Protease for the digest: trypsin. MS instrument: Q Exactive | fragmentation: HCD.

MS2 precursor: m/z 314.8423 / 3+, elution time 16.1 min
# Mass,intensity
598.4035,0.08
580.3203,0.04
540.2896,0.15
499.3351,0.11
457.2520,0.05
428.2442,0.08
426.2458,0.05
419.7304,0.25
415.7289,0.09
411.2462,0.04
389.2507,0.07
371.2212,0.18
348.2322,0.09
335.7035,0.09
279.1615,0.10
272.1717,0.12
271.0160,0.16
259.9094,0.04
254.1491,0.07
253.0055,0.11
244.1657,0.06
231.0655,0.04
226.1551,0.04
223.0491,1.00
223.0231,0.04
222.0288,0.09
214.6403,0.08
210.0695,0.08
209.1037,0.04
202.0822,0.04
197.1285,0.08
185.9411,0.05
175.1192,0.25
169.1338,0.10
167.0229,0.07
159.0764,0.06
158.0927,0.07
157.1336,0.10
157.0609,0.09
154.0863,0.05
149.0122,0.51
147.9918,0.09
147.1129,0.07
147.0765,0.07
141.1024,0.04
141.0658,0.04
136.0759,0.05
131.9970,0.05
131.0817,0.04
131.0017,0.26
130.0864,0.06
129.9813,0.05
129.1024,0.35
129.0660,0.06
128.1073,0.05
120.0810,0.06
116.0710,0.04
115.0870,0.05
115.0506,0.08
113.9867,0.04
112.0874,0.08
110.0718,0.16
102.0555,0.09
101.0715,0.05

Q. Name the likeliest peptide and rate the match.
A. {"SNAIERPR": "99%"}

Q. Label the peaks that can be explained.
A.
102.0555  imm E
112.0874  imm R-NH3
158.0927  y1-NH3
175.1192  y1
202.0822  b2
214.6403  y3++
272.1717  y2
279.1615  y4++
335.7035  y5++
371.2212  y6++
411.2462  y3-NH3
419.7304  y7-NH3++
428.2442  y7++
540.2896  y4-NH3

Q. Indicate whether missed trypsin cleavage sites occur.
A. Zero.

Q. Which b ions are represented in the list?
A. b2.

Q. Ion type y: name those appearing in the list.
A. y1, y2, y3, y4, y5, y6 and y7.

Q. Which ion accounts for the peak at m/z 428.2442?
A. That's y7++ at m/z 428.2442, in other words the last 7 residues (NAIERPR), charge 2+.